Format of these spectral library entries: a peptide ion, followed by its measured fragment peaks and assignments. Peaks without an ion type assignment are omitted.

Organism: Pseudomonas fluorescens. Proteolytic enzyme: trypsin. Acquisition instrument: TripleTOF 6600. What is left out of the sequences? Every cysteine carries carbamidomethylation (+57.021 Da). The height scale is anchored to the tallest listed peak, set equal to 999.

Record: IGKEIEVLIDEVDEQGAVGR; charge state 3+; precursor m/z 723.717
86.097 -> I=198 <imm(L/I)>
232.141 -> I=93 <y2>
245.077 -> I=27 <DE internal>
331.208 -> I=28 <y3>
459.268 -> I=204 <y5>
541.330 -> I=22 <b5>
570.302 -> I=31 <y6-NH3>
587.324 -> I=141 <y6>
669.880 -> I=22 <b12++>
670.378 -> I=103 <b6>
698.357 -> I=36 <y7-H2O>
716.372 -> I=173 <y7>
751.431 -> I=29 <b7-H2O>
769.450 -> I=355 <b7>
813.391 -> I=24 <y8-H2O>
831.398 -> I=776 <y8>
882.529 -> I=286 <b8>
930.468 -> I=185 <y9>
995.614 -> I=58 <b9>
1059.500 -> I=98 <y10>
1110.641 -> I=21 <b10>
1174.539 -> I=299 <y11>
1239.680 -> I=82 <b11>
1287.616 -> I=44 <y12>
1710.871 -> I=20 <b15>
1938.010 -> I=24 <b18>
2169.146 -> I=999 <precursor>
Conf.: confident

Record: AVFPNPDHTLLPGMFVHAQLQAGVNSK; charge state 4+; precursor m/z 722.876
86.096 -> I=112 <imm(L/I)>
110.073 -> I=25 <imm(H)>
120.080 -> I=183 <imm(F)>
143.119 -> I=150 <a2>
171.113 -> I=136 <b2>
318.182 -> I=29 <b3>
504.271 -> I=31 <y5>
575.313 -> I=62 <y6>
669.320 -> I=41 <PGMFVH internal>
703.370 -> I=31 <y7>
816.456 -> I=33 <y8>
898.988 -> I=39 <y17++>
944.519 -> I=73 <y9>
1015.555 -> I=108 <y10>
1092.549 -> I=65 <b10>
1152.613 -> I=97 <y11>
1180.625 -> I=29 <y22++>
1205.620 -> I=53 <b11>
1359.704 -> I=54 <b13>
1683.866 -> I=999 <y16>
2571.321 -> I=302 <y24>
2718.399 -> I=413 <y25>
Conf.: confident